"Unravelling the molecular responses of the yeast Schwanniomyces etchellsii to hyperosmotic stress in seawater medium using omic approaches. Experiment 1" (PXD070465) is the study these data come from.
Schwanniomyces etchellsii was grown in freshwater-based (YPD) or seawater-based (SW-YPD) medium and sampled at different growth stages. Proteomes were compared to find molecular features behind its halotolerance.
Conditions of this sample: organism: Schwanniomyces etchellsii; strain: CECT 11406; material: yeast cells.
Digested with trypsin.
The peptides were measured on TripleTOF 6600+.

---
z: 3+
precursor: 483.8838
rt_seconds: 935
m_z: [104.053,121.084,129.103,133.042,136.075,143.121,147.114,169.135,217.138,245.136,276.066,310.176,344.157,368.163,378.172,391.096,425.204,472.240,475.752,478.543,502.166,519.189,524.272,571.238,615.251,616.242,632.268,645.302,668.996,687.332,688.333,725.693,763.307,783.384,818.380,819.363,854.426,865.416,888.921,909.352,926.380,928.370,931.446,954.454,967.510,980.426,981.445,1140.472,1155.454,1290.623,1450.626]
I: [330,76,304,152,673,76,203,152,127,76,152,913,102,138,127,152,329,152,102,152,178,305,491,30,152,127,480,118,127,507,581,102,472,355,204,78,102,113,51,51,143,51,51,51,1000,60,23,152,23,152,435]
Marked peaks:
104.053: imm M
129.103: y_1-H2O
133.042: a_1
136.075: imm Y
147.114: y_1
276.066: b_2
310.176: y_2
391.096: b_3
425.204: y_3
472.240: int DDKI
502.166: b_4-NH3
519.189: b_4
524.272: y_4
615.251: b_5-NH3
632.268: b_5
645.302: y_10++
687.332: y_5
763.307: b_6
818.380: y_6
909.352: b_7-NH3
926.380: b_7
931.446: y_7
1140.472: b_9
Potential peptides: {"C[+57.0215]DDKIMYVDYK": "99%"}
Theoretical neutral mass: 1448.6316 Da
Share of listed intensity explained: 59%
Bond coverage: 10 of 10
Precursor neutral mass: 1448.630 Da
Residues whose order the peaks leave open: none